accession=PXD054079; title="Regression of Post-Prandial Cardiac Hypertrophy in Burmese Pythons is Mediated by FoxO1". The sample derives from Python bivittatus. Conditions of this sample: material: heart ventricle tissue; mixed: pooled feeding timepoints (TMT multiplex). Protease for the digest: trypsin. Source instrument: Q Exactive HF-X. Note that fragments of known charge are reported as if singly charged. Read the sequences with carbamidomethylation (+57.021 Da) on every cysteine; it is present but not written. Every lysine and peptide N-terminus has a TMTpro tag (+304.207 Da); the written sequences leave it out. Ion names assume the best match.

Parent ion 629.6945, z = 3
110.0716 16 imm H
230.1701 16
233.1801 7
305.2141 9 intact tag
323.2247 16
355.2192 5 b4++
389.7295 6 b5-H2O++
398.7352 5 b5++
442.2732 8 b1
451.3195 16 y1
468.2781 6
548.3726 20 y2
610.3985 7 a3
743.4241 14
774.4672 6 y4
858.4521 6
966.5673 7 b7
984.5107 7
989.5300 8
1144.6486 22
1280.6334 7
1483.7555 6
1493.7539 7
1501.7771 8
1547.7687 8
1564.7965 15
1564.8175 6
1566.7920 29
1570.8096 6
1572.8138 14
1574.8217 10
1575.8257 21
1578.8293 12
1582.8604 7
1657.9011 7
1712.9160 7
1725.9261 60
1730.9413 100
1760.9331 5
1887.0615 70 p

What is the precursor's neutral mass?
That works out to 1886.062 Da: (m/z − 1.00728) × 3.

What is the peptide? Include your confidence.
HPVASIGM[Oxidation]PEPK, 95%

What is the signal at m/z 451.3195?
The signal at m/z 451.3195 corresponds to y1, namely the last residue (K), charge 1+.